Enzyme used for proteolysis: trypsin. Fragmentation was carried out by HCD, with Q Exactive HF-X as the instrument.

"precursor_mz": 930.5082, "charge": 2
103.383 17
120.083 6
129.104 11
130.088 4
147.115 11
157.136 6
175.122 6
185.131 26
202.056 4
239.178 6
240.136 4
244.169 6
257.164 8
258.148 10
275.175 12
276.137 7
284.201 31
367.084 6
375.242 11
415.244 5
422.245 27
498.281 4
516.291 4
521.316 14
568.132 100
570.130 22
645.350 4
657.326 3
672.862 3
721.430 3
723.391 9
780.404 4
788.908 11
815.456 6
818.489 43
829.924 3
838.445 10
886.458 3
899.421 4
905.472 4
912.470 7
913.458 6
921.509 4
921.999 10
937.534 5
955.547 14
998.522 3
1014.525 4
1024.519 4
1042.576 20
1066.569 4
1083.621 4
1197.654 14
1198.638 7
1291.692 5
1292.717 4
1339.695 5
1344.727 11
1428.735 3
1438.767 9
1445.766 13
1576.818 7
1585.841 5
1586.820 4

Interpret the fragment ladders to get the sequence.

The uncharged mass of the precursor at m/z 930.5082 (2+) is 1859.002 Da.

From a start of water plus a proton (19.018), the y ions read from the C-terminal end:
y1 147.115: +128.097 = K
y2 275.175: +128.060 = Q
y3 422.245: +147.070 = F
y4 521.316: +99.071 = V
y6 721.430: +200.114 = possibly L/I + S, or T + V
y7 818.489: +97.059 = P
y8 955.547: +137.058 = H
y10 1197.654: +242.107 = possibly E + L/I, or N + Q
y11 1344.727: +147.073 = F
y12 1445.766: +101.039 = T
y13 1576.818: +131.052 = M
Final y -> MH+: 283.19 = a stretch of undetermined residues

With a proton (1.007) as the starting point, the b ladder from the N-terminus reads:
b2 185.131: +184.124 = possibly A + L/I
b3 284.201: +99.070 = V
b4 415.244: +131.043 = M
b5 516.291: +101.047 = T
b 905.472: +389.181 = a stretch of undetermined residues
b 1339.695: +434.223 = a stretch of undetermined residues
b 1438.767: +99.072 = V
b 1585.841: +147.074 = F
MH+ less water exceeds the last b ion by 256.16, corresponding to possibly K + Q

That gives (184.124 Da)VMTF(242.107 Da)HP(200.114 Da)VFQK; these steps do not settle the rest.

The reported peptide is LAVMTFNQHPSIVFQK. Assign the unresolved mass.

184.124 Da is LA, whose residues add up to 184.121.
242.107 Da is NQ, whose residues add up to 242.102.
200.114 Da is SI, whose residues add up to 200.116.
Calculated mass 1858.976 Da; observed 1859.002 Da.

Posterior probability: 0.99
Fragment matches: 818.489 = y7 | 284.201 = b3 | 422.245 = y3 | 185.131 = b2 | 955.547 = y8 | 1197.654 = y10 | 521.316 = y4 | 1445.766 = y12 | 275.175 = y2 | 1344.727 = y11 | 129.104 = y1-H2O | 147.115 = y1 | 788.908 = y13++ | 258.148 = y2-NH3 | 838.445 = y14++ | 921.999 = p-NH3++ | 723.391 = y12++ | 1438.767 = b13 | 257.164 = y2-H2O | 276.137 = int. FQ | 1576.818 = y13 | 120.083 = imm. F | 157.136 = a2 | 415.244 = b4 | 1585.841 = b14 | 1339.695 = b12 | 937.534 = y8-H2O | 921.509 = p-H2O++ | 780.404 = y13-NH3++ | 1024.519 = b9-H2O | 130.088 = y1-NH3 | 516.291 = b5 | 645.350 = b6-H2O | 905.472 = b8 | 498.281 = b5-H2O | 1428.735 = y12-NH3 | 721.430 = y6 | 672.862 = y11++